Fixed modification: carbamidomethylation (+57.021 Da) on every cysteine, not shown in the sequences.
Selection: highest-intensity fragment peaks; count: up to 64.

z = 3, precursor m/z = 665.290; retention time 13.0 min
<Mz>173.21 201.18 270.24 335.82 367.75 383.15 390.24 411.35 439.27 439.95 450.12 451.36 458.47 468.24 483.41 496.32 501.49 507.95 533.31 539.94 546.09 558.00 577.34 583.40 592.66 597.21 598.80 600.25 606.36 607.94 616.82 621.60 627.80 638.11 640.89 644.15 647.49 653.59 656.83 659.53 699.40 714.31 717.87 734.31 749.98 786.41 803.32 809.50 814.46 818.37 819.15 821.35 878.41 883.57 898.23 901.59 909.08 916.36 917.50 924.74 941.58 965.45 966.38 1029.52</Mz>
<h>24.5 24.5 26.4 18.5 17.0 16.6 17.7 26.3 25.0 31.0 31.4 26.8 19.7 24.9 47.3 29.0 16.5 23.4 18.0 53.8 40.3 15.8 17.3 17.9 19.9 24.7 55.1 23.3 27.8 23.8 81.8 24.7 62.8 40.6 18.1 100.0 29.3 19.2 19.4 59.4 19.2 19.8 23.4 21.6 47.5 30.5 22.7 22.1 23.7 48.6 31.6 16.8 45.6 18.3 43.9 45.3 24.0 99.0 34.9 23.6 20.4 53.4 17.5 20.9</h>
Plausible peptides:
  LSSAHSMSDLSGSHM(+15.99)SSEK, secure
Calculated monoisotopic mass: 1992.8517 Da | Organism: Homo sapiens
Ions assigned: 916.36 (b9), 616.82 (b18+++), 627.80 (y18+++), 659.53 (parent-H2O+++), 598.80 (y17+++), 539.94 (y10++), 965.45 (y9), 818.37 (y15++), 749.98 (y14++), 483.41 (y9++), 878.41 (y8), 546.09 (y15+++), 917.50 (b9 isotope), 450.12 (y4), 439.95 (y8++), 496.32 (b5), 270.24 (b3-H2O), 411.35 (y7++), 597.21 (y5 or y11++), 173.21 (a2), 201.18 (b2), 924.74 (b18++), 809.50 (y15-H2O++), 734.31 (y6), 1029.52 (b10), 714.31 (b7), 699.40 (b14++), 640.89 (y12++), 583.40 (b6), 966.38 (y9 isotope), 367.75 (y6++), 821.35 (y7)

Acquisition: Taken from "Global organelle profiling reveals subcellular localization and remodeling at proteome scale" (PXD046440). Species listed for the study: Homo sapiens and Human coronavirus OC43. The study maps the subcellular location of human proteins by immuno-capture of organelles and subcellular structures from HEK293 cells carrying CRISPR-introduced endogenous tags, followed by mass spectrometry. It also profiles how protein localization changes after infection with coronavirus OC43. A centrifugation-based nuclear/organelle/cytosol fractionation complements the immunoprecipitations. Conditions of this sample: strain: HEK293; material: cells. Enzyme used for proteolysis: trypsin. Measured on Orbitrap Fusion Lumos (HCD). The fragment scans are low resolution (about ±0.5 m/z).